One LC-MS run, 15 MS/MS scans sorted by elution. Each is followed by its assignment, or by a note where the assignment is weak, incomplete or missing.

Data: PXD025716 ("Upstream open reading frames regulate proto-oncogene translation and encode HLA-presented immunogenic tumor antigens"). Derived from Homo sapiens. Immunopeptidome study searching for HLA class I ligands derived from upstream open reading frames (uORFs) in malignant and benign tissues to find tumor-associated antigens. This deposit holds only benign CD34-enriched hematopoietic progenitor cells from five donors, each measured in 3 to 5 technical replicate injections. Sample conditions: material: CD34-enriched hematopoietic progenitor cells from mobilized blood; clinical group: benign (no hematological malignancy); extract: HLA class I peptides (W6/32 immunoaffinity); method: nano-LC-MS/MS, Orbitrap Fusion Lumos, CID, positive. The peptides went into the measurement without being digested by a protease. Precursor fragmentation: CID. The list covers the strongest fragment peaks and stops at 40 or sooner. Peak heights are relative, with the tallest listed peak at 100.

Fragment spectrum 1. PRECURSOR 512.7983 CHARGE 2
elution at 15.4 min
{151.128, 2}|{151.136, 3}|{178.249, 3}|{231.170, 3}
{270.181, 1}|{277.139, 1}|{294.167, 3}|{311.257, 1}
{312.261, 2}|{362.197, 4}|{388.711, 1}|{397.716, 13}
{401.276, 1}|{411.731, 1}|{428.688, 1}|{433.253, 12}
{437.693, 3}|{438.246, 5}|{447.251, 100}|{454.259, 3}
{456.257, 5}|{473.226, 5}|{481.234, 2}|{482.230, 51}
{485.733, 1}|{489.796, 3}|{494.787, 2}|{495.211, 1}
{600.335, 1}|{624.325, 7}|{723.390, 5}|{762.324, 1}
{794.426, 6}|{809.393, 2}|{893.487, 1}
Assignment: HRSKDVAVI
Confidence in the match: near certain, 99%
Matched peaks:
ion	m/z
y2	231.170
int. VAV	270.181
b2-NH3	277.139
b2	294.167
b6(2+)	362.197
b7-H2O(2+)	388.711
b7(2+)	397.716
y4	401.276
b8-H2O(2+)	438.246
b8(2+)	447.251
b5	624.325
b6	723.390
b7	794.426
b8	893.487

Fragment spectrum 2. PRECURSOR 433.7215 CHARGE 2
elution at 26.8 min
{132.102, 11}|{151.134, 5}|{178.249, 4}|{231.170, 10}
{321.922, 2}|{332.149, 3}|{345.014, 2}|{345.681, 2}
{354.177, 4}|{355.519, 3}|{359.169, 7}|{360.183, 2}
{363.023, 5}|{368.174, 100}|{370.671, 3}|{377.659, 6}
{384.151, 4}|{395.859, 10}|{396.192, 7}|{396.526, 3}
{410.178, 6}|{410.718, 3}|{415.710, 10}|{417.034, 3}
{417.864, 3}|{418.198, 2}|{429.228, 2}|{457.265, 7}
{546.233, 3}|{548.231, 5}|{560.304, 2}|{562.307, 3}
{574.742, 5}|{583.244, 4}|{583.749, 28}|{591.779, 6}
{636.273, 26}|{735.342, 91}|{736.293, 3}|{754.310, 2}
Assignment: NHSAPEVL
Confidence in the match: very likely, 90%
Matched peaks:
ion	m/z
y1	132.102
y2	231.170
b7-H2O(2+)	359.169
b7(2+)	368.174
b4	410.178
y4	457.265
b6	636.273
b7	735.342

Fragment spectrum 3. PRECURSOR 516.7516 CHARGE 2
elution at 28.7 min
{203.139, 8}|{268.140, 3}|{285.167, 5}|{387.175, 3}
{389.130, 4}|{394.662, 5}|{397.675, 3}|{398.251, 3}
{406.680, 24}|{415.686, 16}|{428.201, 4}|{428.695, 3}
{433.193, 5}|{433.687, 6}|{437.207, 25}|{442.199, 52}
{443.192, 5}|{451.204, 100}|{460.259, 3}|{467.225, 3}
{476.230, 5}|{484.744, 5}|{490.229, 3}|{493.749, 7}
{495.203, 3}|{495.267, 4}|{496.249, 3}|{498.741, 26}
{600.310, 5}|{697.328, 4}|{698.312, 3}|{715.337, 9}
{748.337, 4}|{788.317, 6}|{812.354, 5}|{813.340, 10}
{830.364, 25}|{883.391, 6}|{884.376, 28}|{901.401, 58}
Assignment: QRIDSDDAL
Confidence in the match: near certain, 99%
Matched peaks:
ion	m/z
y2	203.139
b2-NH3	268.140
b2	285.167
int. SDDA	389.130
b3	398.251
b7-H2O(2+)	406.680
b7(2+)	415.686
y4	433.193
b8-H2O(2+)	442.199
b8(2+)	451.204
b4-H2O	495.267
b4-NH3	496.249
b5	600.310
b6-H2O	697.328
b6-NH3	698.312
b6	715.337
y7	748.337
b7-H2O	812.354
b7-NH3	813.340
b7	830.364
b8-H2O	883.391
b8-NH3	884.376
b8	901.401

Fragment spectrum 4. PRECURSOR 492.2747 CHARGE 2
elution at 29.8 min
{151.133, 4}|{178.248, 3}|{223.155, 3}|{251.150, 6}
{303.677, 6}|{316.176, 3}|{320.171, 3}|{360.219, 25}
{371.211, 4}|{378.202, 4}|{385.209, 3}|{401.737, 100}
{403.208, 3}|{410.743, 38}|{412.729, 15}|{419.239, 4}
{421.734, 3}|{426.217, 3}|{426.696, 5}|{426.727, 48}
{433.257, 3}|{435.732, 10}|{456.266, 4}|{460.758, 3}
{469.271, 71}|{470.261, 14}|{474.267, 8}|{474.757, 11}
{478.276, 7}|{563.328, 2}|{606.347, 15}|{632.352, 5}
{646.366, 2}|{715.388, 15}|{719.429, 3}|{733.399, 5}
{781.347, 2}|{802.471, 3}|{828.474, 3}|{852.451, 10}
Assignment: IHPQGIRY
Confidence in the match: near certain, 99%
Matched peaks:
ion	m/z
a2	223.155
b2	251.150
y2-H2O	320.171
b7(2+)	401.737
y3-H2O	433.257
y7(2+)	435.732
b6	646.366
y6	733.399
b7	802.471

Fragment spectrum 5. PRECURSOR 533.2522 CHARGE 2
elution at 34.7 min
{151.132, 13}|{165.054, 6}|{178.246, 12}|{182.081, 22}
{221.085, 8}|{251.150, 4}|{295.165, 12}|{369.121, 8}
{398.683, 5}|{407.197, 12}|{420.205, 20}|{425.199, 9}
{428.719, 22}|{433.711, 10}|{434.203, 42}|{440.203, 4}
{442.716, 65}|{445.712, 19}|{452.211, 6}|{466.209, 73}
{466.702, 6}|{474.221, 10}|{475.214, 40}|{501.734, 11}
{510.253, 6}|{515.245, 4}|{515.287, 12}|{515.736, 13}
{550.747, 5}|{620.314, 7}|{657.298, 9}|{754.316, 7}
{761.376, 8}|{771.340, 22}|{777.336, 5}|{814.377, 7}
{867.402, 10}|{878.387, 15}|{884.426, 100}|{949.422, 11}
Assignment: APHSTYNLY
Confidence in the match: very likely, 90%
Matched peaks:
ion	m/z
y1	182.081
y2	295.165
b8-H2O(2+)	433.711
b8-NH3(2+)	434.203
y7-H2O(2+)	440.203
b8(2+)	442.716
b6	657.298
b7-NH3	754.316
b7	771.340
b8-NH3	867.402
b8	884.426

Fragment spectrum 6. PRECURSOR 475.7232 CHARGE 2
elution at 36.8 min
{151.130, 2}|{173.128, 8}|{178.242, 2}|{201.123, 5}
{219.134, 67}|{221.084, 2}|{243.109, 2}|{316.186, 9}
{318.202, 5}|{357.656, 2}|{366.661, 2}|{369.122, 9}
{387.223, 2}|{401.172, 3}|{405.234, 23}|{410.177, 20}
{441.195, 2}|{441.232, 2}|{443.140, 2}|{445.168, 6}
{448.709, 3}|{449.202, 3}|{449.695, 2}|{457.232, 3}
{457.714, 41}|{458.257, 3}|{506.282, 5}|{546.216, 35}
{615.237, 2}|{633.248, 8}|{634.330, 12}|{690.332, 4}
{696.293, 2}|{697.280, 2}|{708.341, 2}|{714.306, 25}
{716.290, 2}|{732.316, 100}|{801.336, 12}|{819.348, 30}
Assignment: NQSDTSVSL
Confidence in the match: near certain, 99%
Matched peaks:
ion	m/z
y2-H2O	201.123
y2	219.134
b2	243.109
y3	318.202
y4-H2O	387.223
y4	405.234
b4	445.168
y5	506.282
b5	546.216
b6-H2O	615.237
b6	633.248
y7-H2O	690.332
y7	708.341
b7-H2O	714.306
b7	732.316
b8-H2O	801.336
b8	819.348

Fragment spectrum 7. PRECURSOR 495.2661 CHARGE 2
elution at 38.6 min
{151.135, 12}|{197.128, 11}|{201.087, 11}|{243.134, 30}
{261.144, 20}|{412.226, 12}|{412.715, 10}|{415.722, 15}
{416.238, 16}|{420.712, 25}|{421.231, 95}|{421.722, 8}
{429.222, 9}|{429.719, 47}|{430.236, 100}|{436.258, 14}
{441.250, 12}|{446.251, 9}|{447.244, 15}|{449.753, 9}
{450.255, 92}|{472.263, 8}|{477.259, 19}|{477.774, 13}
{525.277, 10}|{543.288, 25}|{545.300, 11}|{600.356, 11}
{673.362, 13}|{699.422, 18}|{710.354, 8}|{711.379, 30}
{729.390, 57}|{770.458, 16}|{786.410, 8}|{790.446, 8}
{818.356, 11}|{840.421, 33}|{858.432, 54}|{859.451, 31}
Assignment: ERTGVSVEI
Confidence in the match: very likely, 90%
Matched peaks:
ion	m/z
y2-H2O	243.134
y2	261.144
b8-H2O(2+)	420.712
b8(2+)	429.719
y4	447.244
b5-H2O	525.277
b5	543.288
b7-H2O	711.379
b7	729.390
b8-H2O	840.421
b8	858.432

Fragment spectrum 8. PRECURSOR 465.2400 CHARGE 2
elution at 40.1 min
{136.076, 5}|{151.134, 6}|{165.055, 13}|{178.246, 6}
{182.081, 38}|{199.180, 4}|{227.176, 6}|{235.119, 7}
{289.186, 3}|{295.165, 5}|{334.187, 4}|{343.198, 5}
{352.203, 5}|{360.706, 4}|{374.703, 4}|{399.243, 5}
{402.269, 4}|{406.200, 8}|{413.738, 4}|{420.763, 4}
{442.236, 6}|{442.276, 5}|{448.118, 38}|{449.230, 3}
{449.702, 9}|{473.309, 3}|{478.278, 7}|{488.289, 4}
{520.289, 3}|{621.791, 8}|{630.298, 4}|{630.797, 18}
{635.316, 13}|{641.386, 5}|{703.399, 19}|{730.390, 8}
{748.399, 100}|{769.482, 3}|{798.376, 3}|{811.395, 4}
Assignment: LPHATDIY
Confidence in the match: very likely, 90%
Matched peaks:
ion	m/z
immonium Y	136.076
y1	182.081
int. PH	235.119
y2	295.165
b7(2+)	374.703
b5	520.289
b6	635.316
b7-H2O	730.390
b7	748.399
y7-H2O	798.376

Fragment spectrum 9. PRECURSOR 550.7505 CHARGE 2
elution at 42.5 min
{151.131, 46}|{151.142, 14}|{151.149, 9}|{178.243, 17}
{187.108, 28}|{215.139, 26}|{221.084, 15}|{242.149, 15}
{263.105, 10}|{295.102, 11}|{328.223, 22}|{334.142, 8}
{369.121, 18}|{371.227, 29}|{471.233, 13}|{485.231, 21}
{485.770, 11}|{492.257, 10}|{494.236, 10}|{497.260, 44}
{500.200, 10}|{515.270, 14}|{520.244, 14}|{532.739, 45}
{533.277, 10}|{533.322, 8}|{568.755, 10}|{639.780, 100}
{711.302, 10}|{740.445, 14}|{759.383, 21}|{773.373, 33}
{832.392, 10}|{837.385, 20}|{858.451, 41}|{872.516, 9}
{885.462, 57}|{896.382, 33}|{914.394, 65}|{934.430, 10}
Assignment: SLGSTGTYM[Oxidation]PA
Confidence in the match: toss-up, 60%
Matched peaks:
ion	m/z
y2	187.108
y3	334.142
b6-H2O	485.231
b9-H2O	896.382
b9	914.394

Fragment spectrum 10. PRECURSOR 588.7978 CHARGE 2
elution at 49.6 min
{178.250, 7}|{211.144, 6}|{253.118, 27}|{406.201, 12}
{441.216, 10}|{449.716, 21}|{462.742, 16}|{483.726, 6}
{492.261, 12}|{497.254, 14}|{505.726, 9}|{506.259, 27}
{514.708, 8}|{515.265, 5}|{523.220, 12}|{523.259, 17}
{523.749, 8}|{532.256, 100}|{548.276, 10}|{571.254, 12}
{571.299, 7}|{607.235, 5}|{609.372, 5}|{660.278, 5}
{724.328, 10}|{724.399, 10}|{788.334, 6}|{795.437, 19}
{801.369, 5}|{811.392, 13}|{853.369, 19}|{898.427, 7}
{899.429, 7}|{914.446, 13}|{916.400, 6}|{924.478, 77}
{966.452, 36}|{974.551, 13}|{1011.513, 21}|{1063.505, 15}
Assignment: LPLERDAESF
Confidence in the match: near certain, 99%
Matched peaks:
ion	m/z
b2	211.144
y2	253.118
b8(2+)	462.742
y8(2+)	483.726
b9-H2O(2+)	497.254
b9(2+)	506.259
y9(2+)	532.256
b5	609.372
y6	724.328
b6	724.399
b7	795.437
y7	853.369
b8	924.478
y8	966.452
b9	1011.513
y9	1063.505

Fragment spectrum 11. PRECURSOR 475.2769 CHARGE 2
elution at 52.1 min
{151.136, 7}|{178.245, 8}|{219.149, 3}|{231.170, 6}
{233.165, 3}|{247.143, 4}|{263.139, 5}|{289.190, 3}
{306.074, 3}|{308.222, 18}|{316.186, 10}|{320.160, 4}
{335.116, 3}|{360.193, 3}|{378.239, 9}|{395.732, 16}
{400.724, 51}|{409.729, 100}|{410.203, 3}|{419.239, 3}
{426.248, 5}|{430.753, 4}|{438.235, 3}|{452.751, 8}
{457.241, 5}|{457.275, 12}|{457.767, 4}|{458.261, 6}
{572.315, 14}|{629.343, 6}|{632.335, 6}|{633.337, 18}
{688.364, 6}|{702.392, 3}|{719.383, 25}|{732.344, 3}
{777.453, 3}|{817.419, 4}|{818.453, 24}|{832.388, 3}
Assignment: SRAASVFVL
Confidence in the match: very likely, 90%
Matched peaks:
ion	m/z
int. VF-CO	219.149
y2	231.170
int. VF	247.143
b7(2+)	360.193
y3	378.239
b8-H2O(2+)	400.724
b8(2+)	409.729
b6	572.315
b7	719.383
b8	818.453

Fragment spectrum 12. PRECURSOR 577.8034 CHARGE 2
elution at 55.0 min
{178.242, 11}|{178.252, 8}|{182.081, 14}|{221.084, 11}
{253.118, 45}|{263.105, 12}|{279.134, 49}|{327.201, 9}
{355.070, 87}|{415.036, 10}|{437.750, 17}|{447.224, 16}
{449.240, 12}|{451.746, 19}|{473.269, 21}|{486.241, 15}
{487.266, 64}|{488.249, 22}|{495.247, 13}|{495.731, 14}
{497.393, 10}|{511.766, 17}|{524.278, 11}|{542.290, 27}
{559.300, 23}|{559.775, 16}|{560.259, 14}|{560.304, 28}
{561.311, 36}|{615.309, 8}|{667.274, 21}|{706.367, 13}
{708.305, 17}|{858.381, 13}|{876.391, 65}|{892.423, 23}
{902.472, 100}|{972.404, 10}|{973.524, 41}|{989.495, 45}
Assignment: FPHPINPVAY
Confidence in the match: very likely, 90%
Matched peaks:
ion	m/z
y1	182.081
y2	253.118
y4	449.240
b8(2+)	451.746
b9(2+)	487.266
int. PHPIN	559.300
b6	706.367
b9	973.524

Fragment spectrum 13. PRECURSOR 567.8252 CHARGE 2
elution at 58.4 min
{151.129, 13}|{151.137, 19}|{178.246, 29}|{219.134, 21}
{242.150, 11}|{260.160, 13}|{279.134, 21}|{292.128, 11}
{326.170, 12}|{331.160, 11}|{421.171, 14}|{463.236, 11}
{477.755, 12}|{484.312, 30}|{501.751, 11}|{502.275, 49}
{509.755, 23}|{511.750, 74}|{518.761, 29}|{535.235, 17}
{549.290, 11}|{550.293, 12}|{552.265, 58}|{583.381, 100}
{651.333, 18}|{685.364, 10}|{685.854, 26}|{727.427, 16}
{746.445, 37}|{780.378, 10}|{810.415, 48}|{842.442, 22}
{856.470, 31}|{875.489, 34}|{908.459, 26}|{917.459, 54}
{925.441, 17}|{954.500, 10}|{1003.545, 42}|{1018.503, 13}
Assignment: KLLEVYEQL
Confidence in the match: near certain, 99%
Matched peaks:
ion	m/z
y2-H2O	242.150
y2	260.160
int. YEQ	421.171
b4	484.312
b8(2+)	502.275
y4-NH3	535.235
y4	552.265
b5	583.381
y5	651.333
b6	746.445
y6	780.378
b7	875.489
b8	1003.545
Likely interfering peptide: IPDPERVFY, 2+, precursor 568.29. Ions: b3 326.170, y6 810.415, y7 925.441, b8 954.500

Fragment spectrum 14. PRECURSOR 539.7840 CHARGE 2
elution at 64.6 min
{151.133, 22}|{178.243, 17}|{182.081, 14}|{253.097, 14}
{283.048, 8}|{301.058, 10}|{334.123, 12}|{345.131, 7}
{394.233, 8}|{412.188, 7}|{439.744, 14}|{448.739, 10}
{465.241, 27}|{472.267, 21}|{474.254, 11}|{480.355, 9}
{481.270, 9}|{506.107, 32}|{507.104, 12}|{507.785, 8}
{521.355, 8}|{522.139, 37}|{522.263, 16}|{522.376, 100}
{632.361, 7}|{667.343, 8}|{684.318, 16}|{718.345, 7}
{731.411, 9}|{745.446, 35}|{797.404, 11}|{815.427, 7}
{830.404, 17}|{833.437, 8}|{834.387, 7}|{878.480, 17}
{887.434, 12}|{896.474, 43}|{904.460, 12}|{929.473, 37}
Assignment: WM[Oxidation]LDKLTGV
Confidence in the match: very likely, 90%
Matched peaks:
ion	m/z
b2	334.123
prec-CH4SO(2+)	507.785
y6	632.361
y7	745.446
b7-NH3	887.434
b7	904.460

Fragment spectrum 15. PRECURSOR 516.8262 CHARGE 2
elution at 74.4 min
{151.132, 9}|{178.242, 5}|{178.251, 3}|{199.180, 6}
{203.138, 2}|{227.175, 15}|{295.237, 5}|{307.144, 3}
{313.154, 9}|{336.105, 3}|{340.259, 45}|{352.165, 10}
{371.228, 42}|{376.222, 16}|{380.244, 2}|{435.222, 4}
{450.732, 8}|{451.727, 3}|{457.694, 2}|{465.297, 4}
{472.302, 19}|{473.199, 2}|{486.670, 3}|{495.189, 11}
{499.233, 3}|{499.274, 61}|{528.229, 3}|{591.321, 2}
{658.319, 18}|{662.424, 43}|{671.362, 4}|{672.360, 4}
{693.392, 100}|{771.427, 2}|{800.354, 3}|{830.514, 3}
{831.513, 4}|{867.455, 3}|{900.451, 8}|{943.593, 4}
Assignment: LLLPPQPALA
Confidence in the match: near certain, 99%
Matched peaks:
ion	m/z
a2	199.180
y2	203.138
b2	227.175
b3	340.259
y4	371.228
b6	662.424
y7	693.392
b8	830.514
b9	943.593